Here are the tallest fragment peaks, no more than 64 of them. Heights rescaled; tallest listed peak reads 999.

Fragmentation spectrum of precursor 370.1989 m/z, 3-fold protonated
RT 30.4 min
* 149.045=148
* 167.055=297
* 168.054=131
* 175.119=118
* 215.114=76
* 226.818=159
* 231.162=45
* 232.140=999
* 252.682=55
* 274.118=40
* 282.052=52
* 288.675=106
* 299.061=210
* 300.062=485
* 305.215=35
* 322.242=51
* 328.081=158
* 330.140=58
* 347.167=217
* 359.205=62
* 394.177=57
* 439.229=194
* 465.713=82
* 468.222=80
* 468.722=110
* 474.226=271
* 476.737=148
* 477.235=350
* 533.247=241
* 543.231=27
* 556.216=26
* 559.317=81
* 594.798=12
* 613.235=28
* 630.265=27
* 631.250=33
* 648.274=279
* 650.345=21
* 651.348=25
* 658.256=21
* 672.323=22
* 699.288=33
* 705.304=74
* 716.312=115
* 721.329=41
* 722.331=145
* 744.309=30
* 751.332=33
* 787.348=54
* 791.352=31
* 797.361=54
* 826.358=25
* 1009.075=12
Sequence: unidentified

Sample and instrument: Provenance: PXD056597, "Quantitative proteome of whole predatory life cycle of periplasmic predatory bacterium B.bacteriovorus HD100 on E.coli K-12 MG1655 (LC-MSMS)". Taxonomy: Bdellovibrio bacteriovorus HD100. Digestion was done with trypsin. The mass spectrometer used for acquisition was Orbitrap Fusion Lumos.